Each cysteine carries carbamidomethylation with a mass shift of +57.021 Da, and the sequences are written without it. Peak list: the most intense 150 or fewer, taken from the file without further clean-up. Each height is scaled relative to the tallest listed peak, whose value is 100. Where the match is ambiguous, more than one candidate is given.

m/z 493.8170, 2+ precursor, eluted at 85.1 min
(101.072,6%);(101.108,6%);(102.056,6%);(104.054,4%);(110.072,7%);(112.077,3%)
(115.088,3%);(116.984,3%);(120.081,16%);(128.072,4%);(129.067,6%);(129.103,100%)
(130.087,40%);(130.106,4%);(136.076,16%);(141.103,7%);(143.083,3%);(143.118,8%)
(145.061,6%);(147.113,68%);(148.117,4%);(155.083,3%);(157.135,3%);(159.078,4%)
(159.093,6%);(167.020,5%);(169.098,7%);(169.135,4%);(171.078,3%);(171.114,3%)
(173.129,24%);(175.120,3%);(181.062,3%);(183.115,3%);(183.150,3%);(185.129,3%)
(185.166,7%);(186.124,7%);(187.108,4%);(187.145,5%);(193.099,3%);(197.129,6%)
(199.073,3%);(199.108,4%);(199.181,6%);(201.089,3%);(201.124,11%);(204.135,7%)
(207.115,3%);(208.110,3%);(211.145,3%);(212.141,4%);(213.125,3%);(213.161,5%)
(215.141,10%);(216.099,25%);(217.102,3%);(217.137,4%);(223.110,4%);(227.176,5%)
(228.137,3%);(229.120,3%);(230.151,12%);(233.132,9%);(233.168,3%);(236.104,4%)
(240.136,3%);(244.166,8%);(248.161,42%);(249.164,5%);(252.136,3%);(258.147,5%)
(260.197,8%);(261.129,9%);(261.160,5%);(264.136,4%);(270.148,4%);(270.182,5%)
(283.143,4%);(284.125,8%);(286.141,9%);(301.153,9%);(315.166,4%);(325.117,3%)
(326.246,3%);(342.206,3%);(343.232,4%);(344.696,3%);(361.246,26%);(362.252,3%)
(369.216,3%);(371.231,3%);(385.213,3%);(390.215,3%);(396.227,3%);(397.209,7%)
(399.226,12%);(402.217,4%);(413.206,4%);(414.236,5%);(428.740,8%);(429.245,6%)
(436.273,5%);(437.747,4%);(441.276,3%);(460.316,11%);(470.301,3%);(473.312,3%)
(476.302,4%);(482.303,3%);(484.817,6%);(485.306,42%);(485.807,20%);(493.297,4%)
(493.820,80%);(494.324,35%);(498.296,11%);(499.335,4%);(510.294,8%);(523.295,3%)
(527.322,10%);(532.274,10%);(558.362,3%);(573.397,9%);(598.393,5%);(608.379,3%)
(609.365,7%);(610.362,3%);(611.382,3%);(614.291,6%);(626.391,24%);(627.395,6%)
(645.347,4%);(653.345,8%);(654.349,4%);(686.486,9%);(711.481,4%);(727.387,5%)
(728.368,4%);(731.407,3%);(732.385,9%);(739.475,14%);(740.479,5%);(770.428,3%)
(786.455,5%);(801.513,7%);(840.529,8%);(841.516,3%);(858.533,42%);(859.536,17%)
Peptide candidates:
1. KGDLLVLTK 0.99
Calculated mass: 985.6172 Da
Precursor mass error: +2.3 ppm
Protein: Unconventional myosin-VIIb (MYO7B, Q6PIF6)
Measured neutral mass: 985.619 Da
Annotation: 129.10 y1-H2O, 493.82 parent++, 147.11 y1, 248.16 y2, 858.53 y8, 485.31 parent-NH3++, 130.09 y1-NH3, 494.32 parent++ M+1, 361.25 y3, 626.39 b6, 485.81 parent-NH3++ M+1, 859.54 y8 M+1, 739.48 b7, 230.15 y2-H2O, 399.23 int. GDLL, 460.32 y4, 201.12 int. DL-CO, 527.32 b5, 215.14 int. LT, 686.49 y6, 301.15 b3, 286.14 int. GDL, 573.40 y5, 510.29 b5-NH3, 284.13 b3-NH3, 840.53 b8, 186.12 b2, 397.21 b4-NH3, 801.51 y7, 609.37 b6-NH3, 185.17 int. LV-CO, 169.10 b2-NH3, 197.13 int. LT-H2O, 484.82 parent-H2O++, 101.11 a1, 199.18 int. LL-CO, 627.40 b6 M+1, 598.39 a6, 213.16 int. LV, 227.18 int. LL, 740.48 b7 M+1, 187.15 int. LT-CO, 414.24 b4, 249.16 y2 M+1, 711.48 a7, 343.23 y3-H2O, 130.11 y1-H2O M+1, 148.12 y1 M+1, 199.11 b4-NH3++, 283.14 b3-H2O, 326.25 int. LLV, 396.23 b4-H2O, 229.12 int. DL, 342.21 int. DLL, 441.28 int. DLLV, 608.38 b6-H2O, 362.25 y3 M+1, 841.52 y8-NH3

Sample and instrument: The material is from Homo sapiens. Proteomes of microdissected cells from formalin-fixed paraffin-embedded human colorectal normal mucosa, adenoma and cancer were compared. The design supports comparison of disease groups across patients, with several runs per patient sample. Conditions of this sample: material: colorectal tissue, microdissected cells (FFPE); clinical group: normal mucosa. The digesting enzyme was trypsin. Method used for fragmentation: HCD.